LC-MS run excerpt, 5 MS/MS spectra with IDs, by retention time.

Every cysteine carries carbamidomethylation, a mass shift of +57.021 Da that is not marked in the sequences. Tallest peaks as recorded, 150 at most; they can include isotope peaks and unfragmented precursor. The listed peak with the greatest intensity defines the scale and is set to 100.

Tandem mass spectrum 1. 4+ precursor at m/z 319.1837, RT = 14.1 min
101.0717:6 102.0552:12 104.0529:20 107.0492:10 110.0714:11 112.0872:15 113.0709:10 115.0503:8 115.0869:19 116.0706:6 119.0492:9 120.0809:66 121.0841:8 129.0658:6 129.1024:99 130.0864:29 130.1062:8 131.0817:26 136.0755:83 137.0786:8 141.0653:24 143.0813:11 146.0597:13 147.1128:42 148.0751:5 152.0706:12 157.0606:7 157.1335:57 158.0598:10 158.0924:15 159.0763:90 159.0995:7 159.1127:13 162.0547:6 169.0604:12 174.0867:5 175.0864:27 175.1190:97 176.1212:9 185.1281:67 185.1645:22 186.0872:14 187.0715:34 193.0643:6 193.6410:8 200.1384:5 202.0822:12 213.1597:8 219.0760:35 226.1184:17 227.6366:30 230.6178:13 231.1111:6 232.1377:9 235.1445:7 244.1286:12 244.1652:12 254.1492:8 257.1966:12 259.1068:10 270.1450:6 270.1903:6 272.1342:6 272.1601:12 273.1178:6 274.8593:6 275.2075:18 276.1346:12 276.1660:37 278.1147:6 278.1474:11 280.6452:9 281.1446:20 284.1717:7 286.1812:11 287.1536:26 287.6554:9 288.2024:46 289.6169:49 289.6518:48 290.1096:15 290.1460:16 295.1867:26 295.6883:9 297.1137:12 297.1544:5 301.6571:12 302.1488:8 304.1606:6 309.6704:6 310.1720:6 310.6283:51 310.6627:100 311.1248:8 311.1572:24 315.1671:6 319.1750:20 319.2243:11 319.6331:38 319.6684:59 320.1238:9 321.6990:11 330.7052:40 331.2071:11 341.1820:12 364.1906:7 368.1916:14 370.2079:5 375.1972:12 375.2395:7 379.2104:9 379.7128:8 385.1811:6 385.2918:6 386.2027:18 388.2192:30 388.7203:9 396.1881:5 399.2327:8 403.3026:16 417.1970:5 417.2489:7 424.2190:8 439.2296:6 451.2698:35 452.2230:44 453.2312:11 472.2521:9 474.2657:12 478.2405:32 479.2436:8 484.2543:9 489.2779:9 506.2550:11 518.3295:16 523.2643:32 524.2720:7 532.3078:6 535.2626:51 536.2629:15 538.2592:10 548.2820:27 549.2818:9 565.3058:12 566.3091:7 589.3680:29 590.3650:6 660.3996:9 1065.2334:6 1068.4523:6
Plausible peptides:
1) IASNLDAADKKK (prob. 99%)
What each peak is: y1 = 147.1128, y2 = 275.2075, y3 = 403.3026, y4 = 518.3295, y5 = 589.3680, y5^2 = 295.1867, y6 = 660.3996, y6^2 = 330.7052, y7^2 = 388.2192, b2 = 185.1281, b3 = 272.1601, b4 = 386.2027, y1-18 = 129.1024, y1-17 = 130.0864, y2-18 = 257.1966, y3-18 = 385.2918, y3-17^2 = 193.6410, y5-18^2 = 286.1812, y6-18^2 = 321.6990, y7-18^2 = 379.2104, b3-18 = 254.1492, b4-18 = 368.1916, a2 = 157.1335, a3 = 244.1652, internal ASN = 273.1178, internal SNL-18 = 297.1544, internal SNL = 315.1671, y1-18 M+1 = 130.1062, y5^2 M+1 = 295.6883, y6^2 M+1 = 331.2071, y7-18^2 M+1 = 379.7128, y7^2 M+1 = 388.7203

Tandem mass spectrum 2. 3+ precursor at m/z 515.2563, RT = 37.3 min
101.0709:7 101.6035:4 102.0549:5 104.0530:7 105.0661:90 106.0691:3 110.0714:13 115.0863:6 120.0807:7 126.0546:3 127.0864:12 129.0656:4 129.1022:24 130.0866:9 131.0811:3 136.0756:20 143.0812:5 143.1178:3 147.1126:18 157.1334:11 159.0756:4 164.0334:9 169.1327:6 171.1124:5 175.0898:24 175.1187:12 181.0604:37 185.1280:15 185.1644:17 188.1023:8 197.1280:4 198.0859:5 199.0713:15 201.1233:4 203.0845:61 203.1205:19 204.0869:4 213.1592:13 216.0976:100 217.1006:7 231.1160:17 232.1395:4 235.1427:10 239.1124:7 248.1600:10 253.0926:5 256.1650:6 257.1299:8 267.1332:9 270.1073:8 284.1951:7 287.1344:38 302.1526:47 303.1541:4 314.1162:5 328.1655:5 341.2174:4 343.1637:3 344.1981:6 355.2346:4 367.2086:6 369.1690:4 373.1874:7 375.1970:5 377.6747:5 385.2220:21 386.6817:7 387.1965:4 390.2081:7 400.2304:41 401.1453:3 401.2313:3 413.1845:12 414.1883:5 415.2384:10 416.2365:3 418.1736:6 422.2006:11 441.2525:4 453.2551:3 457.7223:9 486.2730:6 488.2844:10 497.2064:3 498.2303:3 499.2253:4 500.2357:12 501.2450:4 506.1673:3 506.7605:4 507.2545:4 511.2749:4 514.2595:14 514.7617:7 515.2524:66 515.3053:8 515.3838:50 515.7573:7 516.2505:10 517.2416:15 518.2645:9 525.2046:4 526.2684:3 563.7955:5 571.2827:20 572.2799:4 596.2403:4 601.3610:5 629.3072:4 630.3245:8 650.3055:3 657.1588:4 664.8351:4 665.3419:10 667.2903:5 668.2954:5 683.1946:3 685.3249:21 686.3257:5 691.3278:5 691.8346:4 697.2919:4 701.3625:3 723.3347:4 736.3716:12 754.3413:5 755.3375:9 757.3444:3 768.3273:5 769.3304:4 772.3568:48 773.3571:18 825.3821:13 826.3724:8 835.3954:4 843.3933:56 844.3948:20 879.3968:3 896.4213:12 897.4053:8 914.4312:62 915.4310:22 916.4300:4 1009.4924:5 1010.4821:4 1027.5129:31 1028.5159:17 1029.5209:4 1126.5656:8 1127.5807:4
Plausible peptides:
1) SQAMVLAASNADHTK (prob. 99%)
What each peak is: y1 = 147.1126, y2 = 248.1600, y3 = 385.2220, y5 = 571.2827, y6 = 685.3249, y6^2 = 343.1637, y7 = 772.3568, y7^2 = 386.6817, y8 = 843.3933, y8^2 = 422.2006, y9 = 914.4312, y9^2 = 457.7223, y10 = 1027.5129, y11^2 = 563.7955, y13^2 = 664.8351, b2 = 216.0976, b3 = 287.1344, b4 = 418.1736, b5 = 517.2416, b6 = 630.3245, b7 = 701.3625, y1-18 = 129.1022, y1-17 = 130.0866, y3-18 = 367.2086, y6-17 = 668.2954, y7-18 = 754.3413, y7-17 = 755.3375, y7-18^2 = 377.6747, y8-18 = 825.3821, y8-17 = 826.3724, y9-18 = 896.4213, y9-17 = 897.4053, y10-17 = 1010.4821, b2-18 = 198.0859, b2-17 = 199.0713, b3-17 = 270.1073, b4-17 = 401.1453, a2 = 188.1023, p^3 = 515.2524, internal AA-28 = 115.0863, internal AS-28 = 131.0811, internal AA = 143.0812, internal LA-28 = 157.1334, internal AS = 159.0756, internal AM-28 = 175.0898, internal LA = 185.1280, internal VL-28 = 185.1644, internal AM = 203.0845, internal MV-28 = 203.1205, internal VL = 213.1592, internal MV = 231.1160, internal HT = 239.1124, internal DH = 253.0926, internal LAA = 256.1650, internal VLA = 284.1951, internal AMV = 302.1526, internal MVL = 344.1981, internal VLAA = 355.2346, internal AMVL = 415.2384, imm. Q = 101.0709, imm. M = 104.0530, imm. H = 110.0714, internal AM M+1 = 204.0869, b2 M+1 = 217.1006, internal AMV M+1 = 303.1541, y6 M+1 = 686.3257, y7 M+1 = 773.3571, y8 M+1 = 844.3948, y9 M+1 = 915.4310, y9 M+2 = 916.4300, y10 M+1 = 1028.5159, y10 M+2 = 1029.5209

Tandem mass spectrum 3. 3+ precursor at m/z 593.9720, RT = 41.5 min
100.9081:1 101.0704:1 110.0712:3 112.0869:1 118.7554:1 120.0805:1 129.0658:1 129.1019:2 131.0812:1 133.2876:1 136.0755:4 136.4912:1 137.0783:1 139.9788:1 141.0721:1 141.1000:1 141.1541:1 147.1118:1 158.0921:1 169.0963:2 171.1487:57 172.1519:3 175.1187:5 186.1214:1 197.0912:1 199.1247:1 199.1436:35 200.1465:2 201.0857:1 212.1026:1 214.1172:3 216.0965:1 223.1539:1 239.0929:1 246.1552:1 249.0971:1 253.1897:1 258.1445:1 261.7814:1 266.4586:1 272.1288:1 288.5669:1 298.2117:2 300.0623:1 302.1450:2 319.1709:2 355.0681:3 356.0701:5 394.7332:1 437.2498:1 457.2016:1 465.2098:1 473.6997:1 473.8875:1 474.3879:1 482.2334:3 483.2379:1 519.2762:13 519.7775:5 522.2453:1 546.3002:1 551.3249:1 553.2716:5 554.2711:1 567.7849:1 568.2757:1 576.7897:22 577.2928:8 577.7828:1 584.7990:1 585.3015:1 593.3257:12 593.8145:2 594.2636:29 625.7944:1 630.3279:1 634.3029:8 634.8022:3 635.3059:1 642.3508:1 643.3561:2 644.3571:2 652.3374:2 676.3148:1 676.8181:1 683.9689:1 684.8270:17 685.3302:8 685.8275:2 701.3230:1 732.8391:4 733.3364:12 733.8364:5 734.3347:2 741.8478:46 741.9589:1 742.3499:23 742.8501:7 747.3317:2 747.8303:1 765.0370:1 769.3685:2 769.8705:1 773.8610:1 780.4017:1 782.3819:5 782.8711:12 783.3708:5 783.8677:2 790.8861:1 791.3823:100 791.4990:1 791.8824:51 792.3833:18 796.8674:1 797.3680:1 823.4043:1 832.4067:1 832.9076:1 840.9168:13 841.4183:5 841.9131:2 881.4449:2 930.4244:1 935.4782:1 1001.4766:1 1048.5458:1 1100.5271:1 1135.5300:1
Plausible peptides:
1) VVVNTDDRTQVAYGSR (prob. 99%)
What each peak is: y1 = 175.1187, y3 = 319.1709, y4 = 482.2334, y5 = 553.2716, y6 = 652.3374, y7 = 780.4017, y8 = 881.4449, y9^2 = 519.2762, y10^2 = 576.7897, y11^2 = 634.3029, y12^2 = 684.8270, y13^2 = 741.8478, y14^2 = 791.3823, y15^2 = 840.9168, b2 = 199.1436, b3 = 298.2117, y1-17 = 158.0921, y3-17 = 302.1450, y4-17 = 465.2098, y10-18^2 = 567.7849, y10-17^2 = 568.2757, y11-17^2 = 625.7944, y12-17^2 = 676.3148, y13-18^2 = 732.8391, y13-17^2 = 733.3364, y14-18^2 = 782.3819, y14-17^2 = 782.8711, y15-17^2 = 832.4067, a2 = 171.1487, internal VN-28 = 186.1214, internal VN = 214.1172, internal NT = 216.0965, imm. Q = 101.0704, imm. R-17 = 112.0869, imm. Y = 136.0755, imm. Y M+1 = 137.0783, a2 M+1 = 172.1519, b2 M+1 = 200.1465, y4 M+1 = 483.2379, y9^2 M+1 = 519.7775, y5 M+1 = 554.2711, y10^2 M+1 = 577.2928, y11^2 M+1 = 634.8022, y11^2 M+2 = 635.3059, y12-17^2 M+1 = 676.8181, y12^2 M+1 = 685.3302, y12^2 M+2 = 685.8275, y13-17^2 M+1 = 733.8364, y13-17^2 M+2 = 734.3347, y13^2 M+1 = 742.3499, y13^2 M+2 = 742.8501, y14-17^2 M+1 = 783.3708, y14-17^2 M+2 = 783.8677, y14^2 M+1 = 791.8824, y14^2 M+2 = 792.3833, y15-17^2 M+1 = 832.9076, y15^2 M+1 = 841.4183, y15^2 M+2 = 841.9131

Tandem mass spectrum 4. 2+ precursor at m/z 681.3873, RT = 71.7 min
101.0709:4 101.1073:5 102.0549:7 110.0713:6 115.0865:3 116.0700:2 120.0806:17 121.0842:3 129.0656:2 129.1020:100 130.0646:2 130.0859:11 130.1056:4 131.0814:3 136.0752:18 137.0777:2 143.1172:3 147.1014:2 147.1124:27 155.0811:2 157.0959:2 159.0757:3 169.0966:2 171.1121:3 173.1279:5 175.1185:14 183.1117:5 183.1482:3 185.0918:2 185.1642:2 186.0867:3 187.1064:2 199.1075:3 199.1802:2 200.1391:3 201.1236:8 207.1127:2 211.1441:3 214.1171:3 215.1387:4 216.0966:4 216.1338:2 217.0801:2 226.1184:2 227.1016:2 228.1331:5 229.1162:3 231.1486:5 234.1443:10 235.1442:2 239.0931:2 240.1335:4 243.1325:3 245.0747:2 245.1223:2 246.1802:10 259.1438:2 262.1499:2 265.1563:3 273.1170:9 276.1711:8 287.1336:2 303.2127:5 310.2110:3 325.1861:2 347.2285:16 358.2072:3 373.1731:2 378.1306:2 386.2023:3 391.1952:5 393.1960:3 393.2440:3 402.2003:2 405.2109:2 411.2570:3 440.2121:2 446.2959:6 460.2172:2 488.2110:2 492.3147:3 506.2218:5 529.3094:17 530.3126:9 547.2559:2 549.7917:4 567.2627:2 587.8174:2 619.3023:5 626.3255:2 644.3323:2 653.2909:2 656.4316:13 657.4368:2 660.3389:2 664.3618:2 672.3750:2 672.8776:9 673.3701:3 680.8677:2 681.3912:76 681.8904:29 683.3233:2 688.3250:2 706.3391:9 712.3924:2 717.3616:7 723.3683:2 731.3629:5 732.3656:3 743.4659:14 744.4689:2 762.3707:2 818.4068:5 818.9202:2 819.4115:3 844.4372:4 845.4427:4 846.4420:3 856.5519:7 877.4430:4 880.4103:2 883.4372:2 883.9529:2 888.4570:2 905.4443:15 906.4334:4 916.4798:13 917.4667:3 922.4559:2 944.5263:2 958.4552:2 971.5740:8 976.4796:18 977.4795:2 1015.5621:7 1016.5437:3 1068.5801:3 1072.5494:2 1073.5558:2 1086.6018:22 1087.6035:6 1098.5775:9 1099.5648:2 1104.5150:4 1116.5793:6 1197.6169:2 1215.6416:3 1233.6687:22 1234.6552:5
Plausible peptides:
1) KFDDLSPIVTVK (prob. 99%)
What each peak is: y1 = 147.1124, y2 = 246.1802, y3 = 347.2285, y4 = 446.2959, y6 = 656.4316, y7 = 743.4659, y8 = 856.5519, y9 = 971.5740, y10 = 1086.6018, y11 = 1233.6687, b2 = 276.1711, b3 = 391.1952, b4 = 506.2218, b5 = 619.3023, b6 = 706.3391, b7^2 = 402.2003, b8 = 916.4798, b10 = 1116.5793, b11 = 1215.6416, y1-18 = 129.1020, y1-17 = 130.0859, y10-18 = 1068.5801, b2-17 = 259.1438, b4-18 = 488.2110, b6-18 = 688.3250, b7-18^2 = 393.1960, b10-18 = 1098.5775, b10-17 = 1099.5648, b10-18^2 = 549.7917, a1 = 101.1073, p-18^2 = 672.3750, p-17^2 = 672.8776, internal PIV = 310.2110, internal FDD = 378.1306, internal LSPI = 411.2570, imm. F = 120.0806, imm. F M+1 = 121.0842, y1-18 M+1 = 130.1056, y6 M+1 = 657.4368, y7 M+1 = 744.4689, y10 M+1 = 1087.6035

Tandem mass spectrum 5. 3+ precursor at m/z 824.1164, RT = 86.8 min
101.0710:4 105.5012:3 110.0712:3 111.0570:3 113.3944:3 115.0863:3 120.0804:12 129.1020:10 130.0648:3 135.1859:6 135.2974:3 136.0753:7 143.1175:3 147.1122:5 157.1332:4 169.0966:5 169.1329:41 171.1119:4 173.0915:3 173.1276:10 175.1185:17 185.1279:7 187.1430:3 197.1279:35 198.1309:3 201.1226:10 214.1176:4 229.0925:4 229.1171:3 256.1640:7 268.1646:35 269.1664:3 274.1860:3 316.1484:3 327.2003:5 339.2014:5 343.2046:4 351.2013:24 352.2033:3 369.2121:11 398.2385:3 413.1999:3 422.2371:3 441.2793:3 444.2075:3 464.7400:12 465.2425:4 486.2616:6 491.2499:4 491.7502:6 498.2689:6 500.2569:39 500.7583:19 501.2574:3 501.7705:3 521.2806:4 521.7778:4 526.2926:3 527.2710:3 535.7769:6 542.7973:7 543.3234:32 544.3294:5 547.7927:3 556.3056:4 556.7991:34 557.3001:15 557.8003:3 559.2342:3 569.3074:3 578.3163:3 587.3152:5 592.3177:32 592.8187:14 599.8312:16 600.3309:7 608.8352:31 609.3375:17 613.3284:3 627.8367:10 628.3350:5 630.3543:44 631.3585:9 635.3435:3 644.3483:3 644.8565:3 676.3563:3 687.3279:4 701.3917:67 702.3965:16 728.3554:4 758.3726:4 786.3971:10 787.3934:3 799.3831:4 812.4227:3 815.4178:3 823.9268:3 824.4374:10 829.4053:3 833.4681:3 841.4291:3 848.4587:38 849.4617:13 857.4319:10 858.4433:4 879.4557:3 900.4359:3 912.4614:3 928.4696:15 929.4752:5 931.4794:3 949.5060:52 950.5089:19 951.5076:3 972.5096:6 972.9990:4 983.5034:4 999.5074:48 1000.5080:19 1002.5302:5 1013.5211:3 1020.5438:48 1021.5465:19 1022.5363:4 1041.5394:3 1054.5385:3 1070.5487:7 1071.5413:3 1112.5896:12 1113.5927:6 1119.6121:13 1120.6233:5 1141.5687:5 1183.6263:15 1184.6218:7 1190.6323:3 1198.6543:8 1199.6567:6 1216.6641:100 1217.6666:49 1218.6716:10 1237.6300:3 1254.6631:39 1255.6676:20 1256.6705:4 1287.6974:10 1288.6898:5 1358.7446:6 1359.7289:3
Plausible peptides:
1) SLDQDKVAAALAAPVATFASPTAVR (prob. 99%)
What each peak is: y1 = 175.1185, y2 = 274.1860, y5 = 543.3234, y6 = 630.3543, y7 = 701.3917, y7^2 = 351.2013, y8 = 848.4587, y9 = 949.5060, y10 = 1020.5438, y11 = 1119.6121, y12 = 1216.6641, y12^2 = 608.8352, y13 = 1287.6974, y13^2 = 644.3483, y14 = 1358.7446, b2 = 201.1226, b3 = 316.1484, b4 = 444.2075, b5 = 559.2342, b6 = 687.3279, b7 = 786.3971, b8 = 857.4319, b9 = 928.4696, b9^2 = 464.7400, b10 = 999.5074, b10^2 = 500.2569, b11 = 1112.5896, b11^2 = 556.7991, b12 = 1183.6263, b12^2 = 592.3177, b13 = 1254.6631, b13^2 = 627.8367, b14^2 = 676.3563, y5-17 = 526.2926, y6-17 = 613.3284, y10-18 = 1002.5302, y10-18^2 = 501.7705, y12-18 = 1198.6543, y12-18^2 = 599.8312, y13-18^2 = 635.3435, b10-18^2 = 491.2499, b11-18^2 = 547.7927, b13-17 = 1237.6300, a2 = 173.1276, internal VA-28 = 143.1175, internal AL-28 = 157.1332, internal AP = 169.0966, internal PV-28 = 169.1329, internal VA = 171.1119, internal AT = 173.0915, internal AL = 185.1279, internal PV = 197.1279, internal AAA = 214.1176, internal LD = 229.1171, internal AAL = 256.1640, internal APV = 268.1646, internal AAAL = 327.2003, internal AAPV = 339.2014, internal PVAT = 369.2121, internal PVATFA = 587.3152, imm. Q = 101.0710, imm. F = 120.0804, internal PV M+1 = 198.1309, internal APV M+1 = 269.1664, b9^2 M+1 = 465.2425, b10^2 M+1 = 500.7583, b10^2 M+2 = 501.2574, y5 M+1 = 544.3294, b11^2 M+1 = 557.3001, b11^2 M+2 = 557.8003, b12^2 M+1 = 592.8187, y12-18^2 M+1 = 600.3309, y12^2 M+1 = 609.3375, b13^2 M+1 = 628.3350, y6 M+1 = 631.3585, y7 M+1 = 702.3965, b7 M+1 = 787.3934, y8 M+1 = 849.4617, b9 M+1 = 929.4752, y9 M+1 = 950.5089, y9 M+2 = 951.5076, b10 M+1 = 1000.5080, y10 M+1 = 1021.5465, b11 M+1 = 1113.5927, y11 M+1 = 1120.6233, b12 M+1 = 1184.6218, y12-18 M+1 = 1199.6567, y12 M+1 = 1217.6666, y12 M+2 = 1218.6716, b13 M+1 = 1255.6676, b13 M+2 = 1256.6705, y13 M+1 = 1288.6898

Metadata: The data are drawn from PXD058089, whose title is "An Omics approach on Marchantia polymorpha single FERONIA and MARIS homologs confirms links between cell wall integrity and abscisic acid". Taxonomy: Marchantia polymorpha. Conditions of this sample: run type: fraction series; material: thallus with rhizoids; pooled conditions: Tak-1, Tak-2, Mpfer-1, Mpmri-1; extract: strong cation exchange fractionation; fraction: SCX fraction 8. Proteins were cut into peptides with trypsin. Fragment spectra were generated by HCD and measured on Q Exactive Plus.